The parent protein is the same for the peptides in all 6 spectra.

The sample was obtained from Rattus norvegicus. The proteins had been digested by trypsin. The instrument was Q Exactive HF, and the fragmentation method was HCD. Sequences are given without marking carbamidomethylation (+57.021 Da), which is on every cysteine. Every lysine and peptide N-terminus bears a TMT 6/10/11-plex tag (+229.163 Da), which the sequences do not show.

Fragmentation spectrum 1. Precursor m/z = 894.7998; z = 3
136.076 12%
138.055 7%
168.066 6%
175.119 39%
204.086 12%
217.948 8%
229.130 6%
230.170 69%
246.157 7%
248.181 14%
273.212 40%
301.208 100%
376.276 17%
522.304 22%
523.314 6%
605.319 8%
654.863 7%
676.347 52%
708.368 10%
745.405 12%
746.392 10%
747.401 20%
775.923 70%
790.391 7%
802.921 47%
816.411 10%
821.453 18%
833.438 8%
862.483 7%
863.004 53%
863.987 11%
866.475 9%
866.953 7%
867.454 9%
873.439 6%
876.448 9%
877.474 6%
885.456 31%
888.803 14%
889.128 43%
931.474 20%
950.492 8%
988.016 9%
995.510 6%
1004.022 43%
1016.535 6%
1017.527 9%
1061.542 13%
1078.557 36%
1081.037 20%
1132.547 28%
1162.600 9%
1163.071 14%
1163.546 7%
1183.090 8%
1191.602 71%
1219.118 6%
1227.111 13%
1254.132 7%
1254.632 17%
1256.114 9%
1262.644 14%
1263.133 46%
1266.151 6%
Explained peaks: 175.119 is y1, 246.157 is y2, 522.304 is y4, 708.368 is y6, 821.453 is y7, 950.492 is y8, 1078.557 is y9, 775.923 is y11 2+, 833.438 is y12 2+, 1004.022 is y15 2+, 1061.542 is y16 2+, 1191.602 is y18 2+, 301.208 is b1, 676.347 is b4, 790.391 is b5, 1017.527 is b7, 1132.547 is b8, 745.405 is b9 2+, 802.921 is b10 2+, 866.953 is b11 2+, 931.474 is b12 2+, 988.016 is b13 2+, 1016.535 is b14 2+, 1081.037 is b15 2+, 1219.118 is b17 2+, 1254.632 is b18 2+, 229.130 is y2-NH3, 995.510 is y15-NH3 2+, 1183.090 is y18-NH3 2+, 885.456 is b6-H2O, 273.212 is a1, 888.803 is prec-H2O 3+, 889.128 is prec-NH3 3+, 136.076 is imm Y, 230.170 is intact tag, 867.454 is b11 2+ 13C
Top hit: APYDNLNDKDQELGEYLAR - 99%

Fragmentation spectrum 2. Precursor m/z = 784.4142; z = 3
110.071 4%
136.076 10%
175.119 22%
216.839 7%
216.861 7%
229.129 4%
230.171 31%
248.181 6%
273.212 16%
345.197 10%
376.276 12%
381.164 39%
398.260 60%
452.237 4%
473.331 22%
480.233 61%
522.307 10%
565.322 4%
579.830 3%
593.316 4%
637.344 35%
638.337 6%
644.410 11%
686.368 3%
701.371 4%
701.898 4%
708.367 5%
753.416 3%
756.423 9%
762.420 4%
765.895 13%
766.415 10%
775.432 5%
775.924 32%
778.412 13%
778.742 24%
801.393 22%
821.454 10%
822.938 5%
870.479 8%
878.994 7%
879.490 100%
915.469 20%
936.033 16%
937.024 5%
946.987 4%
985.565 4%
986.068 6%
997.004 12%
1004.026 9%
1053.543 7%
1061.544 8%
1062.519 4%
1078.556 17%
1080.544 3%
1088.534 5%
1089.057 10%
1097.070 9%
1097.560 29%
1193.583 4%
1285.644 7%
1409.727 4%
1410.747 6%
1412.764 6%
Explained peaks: 175.119 is y1, 522.307 is y4, 708.367 is y6, 821.454 is y7, 1078.556 is y9, 1193.583 is y10, 775.924 is y11 2+, 1004.026 is y15 2+, 345.197 is b1, 686.368 is b4, 801.393 is b5, 579.830 is b6 2+, 637.344 is b7 2+, 701.371 is b8 2+, 765.895 is b9 2+, 915.469 is b12 2+, 997.004 is b13 2+, 1053.543 is b14 2+, 1089.057 is b15 2+, 229.129 is y2-NH3, 1080.544 is b15-NH3 2+, 778.412 is prec-H2O 3+, 778.742 is prec-NH3 3+, 136.076 is imm Y, 230.171 is intact tag
Top hit: DNLNDKDQELGEYLAR - 99%

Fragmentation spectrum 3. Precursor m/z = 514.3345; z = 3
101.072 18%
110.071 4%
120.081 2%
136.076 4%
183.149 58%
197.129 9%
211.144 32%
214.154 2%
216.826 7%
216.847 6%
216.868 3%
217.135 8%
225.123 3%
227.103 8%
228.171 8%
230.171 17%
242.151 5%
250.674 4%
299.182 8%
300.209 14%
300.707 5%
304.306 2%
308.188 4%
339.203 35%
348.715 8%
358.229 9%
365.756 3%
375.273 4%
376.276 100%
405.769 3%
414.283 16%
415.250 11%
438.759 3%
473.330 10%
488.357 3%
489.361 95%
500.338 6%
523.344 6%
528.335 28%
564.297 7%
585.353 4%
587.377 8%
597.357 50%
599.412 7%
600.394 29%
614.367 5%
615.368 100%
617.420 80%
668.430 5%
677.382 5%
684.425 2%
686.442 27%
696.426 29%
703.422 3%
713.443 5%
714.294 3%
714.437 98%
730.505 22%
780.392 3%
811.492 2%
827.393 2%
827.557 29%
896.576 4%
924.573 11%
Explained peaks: 376.276 is y1, 489.361 is y2, 617.420 is y3, 730.505 is y4, 365.756 is y4 2+, 827.557 is y5, 414.283 is y5 2+, 358.229 is b1, 415.250 is b2, 528.335 is b3, 615.368 is b4, 714.437 is b5, 811.492 is b6, 924.573 is b7, 599.412 is y3-H2O, 600.394 is y3-NH3, 405.769 is y5-NH3 2+, 597.357 is b4-H2O, 696.426 is b5-H2O, 500.338 is a3, 587.377 is a4, 686.442 is a5, 896.576 is a7, 183.149 is internal PL-CO, 197.129 is internal VP, 211.144 is internal PL, 214.154 is internal LQ-CO, 242.151 is internal LQ, 339.203 is internal PLQ, 101.072 is imm Q, 230.171 is intact tag
Top hit: QGISVPLQLK - 99%

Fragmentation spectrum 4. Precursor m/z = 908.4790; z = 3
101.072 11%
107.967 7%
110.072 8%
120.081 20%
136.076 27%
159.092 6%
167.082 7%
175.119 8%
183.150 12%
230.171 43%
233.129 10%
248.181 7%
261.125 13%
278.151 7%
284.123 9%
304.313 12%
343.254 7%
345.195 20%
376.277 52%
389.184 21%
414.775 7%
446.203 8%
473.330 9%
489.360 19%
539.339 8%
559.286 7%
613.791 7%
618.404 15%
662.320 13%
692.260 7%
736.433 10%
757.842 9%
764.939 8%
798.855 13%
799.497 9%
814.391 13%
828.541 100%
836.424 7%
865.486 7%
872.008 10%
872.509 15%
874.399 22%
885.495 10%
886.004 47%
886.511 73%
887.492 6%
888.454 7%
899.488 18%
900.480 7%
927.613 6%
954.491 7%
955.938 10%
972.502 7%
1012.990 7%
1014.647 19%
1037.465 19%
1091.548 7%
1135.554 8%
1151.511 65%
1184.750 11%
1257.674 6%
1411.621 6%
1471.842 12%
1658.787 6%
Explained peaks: 376.277 is y1, 489.360 is y2, 618.404 is y3, 828.541 is y5, 414.775 is y5 2+, 927.613 is y6, 1014.647 is y7, 1184.750 is y9, 662.320 is b4, 874.399 is b6, 1037.465 is b7, 1151.511 is b8, 1411.621 is b10, 389.184 is internal PYQ, 446.203 is internal PYQG, 559.286 is internal PYQGI, 101.072 is imm Q, 136.076 is imm Y, 230.171 is intact tag
Top hit: EESSPDYNPYQGISVPLQ(+0.98)LK - 99%

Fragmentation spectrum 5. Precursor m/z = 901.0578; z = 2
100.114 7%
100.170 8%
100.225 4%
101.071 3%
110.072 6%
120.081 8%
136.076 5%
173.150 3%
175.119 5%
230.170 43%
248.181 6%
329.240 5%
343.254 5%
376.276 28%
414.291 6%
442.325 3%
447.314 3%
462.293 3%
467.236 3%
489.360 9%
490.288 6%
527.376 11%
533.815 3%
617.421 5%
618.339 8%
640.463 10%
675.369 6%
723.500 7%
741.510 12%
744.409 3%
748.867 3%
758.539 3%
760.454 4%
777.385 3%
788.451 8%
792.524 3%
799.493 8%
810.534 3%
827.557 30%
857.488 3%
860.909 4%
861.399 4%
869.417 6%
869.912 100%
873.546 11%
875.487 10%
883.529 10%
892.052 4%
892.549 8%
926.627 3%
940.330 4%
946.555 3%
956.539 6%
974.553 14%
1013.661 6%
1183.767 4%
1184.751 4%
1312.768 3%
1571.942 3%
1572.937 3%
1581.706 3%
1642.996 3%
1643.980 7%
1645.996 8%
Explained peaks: 376.276 is y1, 489.360 is y2, 617.421 is y3, 827.557 is y5, 926.627 is y6, 1013.661 is y7, 1183.767 is y9, 490.288 is b2, 675.369 is b4, 788.451 is b5, 875.487 is b6, 974.553 is b7, 810.534 is y5-NH3, 956.539 is b7-H2O, 462.293 is a2, 760.454 is a5, 946.555 is a7, 892.052 is prec-H2O 2+, 892.549 is prec-NH3 2+, 101.071 is imm Q, 136.076 is imm Y, 230.170 is intact tag
Top hit: PYQGISVPLQLK - 99%

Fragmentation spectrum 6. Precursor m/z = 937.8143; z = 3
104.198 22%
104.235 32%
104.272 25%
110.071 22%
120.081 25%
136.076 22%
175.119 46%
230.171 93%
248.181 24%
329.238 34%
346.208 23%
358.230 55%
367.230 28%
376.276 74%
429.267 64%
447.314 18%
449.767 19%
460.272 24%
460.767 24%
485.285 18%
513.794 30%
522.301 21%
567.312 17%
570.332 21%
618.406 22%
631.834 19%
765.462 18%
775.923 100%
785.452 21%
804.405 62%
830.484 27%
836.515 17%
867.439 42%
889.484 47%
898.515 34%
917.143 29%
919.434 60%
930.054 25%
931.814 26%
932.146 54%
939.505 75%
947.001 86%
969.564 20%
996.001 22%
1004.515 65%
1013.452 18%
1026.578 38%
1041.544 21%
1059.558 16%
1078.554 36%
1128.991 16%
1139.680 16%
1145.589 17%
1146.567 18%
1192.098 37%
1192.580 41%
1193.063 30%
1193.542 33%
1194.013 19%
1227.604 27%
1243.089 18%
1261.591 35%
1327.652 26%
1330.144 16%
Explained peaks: 175.119 is y1, 522.301 is y4, 1078.554 is y9, 775.923 is y11 2+, 947.001 is y14 2+, 1004.515 is y15 2+, 1227.604 is y19 2+, 358.230 is b1, 429.267 is b2, 804.405 is b5, 919.434 is b6, 1146.567 is b8, 1261.591 is b9, 867.439 is b11 2+, 996.001 is b13 2+, 931.814 is prec-H2O 3+, 932.146 is prec-NH3 3+, 136.076 is imm Y, 230.171 is intact tag
Top hit: QAPYDN(+0.98)LNDKDQELGEYLAR - 98%

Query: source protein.
Secretogranin-2 (Scg2, P10362).

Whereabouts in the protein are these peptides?
EESSPDYNPYQGISVPLQLK (72-91), PYQGISVPLQLK (80-91), QGISVPLQLK (82-91), QAPYDNLNDKDQELGEYLAR (493-512), APYDNLNDKDQELGEYLAR (494-512), DNLNDKDQELGEYLAR (497-512).

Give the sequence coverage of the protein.
They account for 40 of the protein's 619 residues (6%).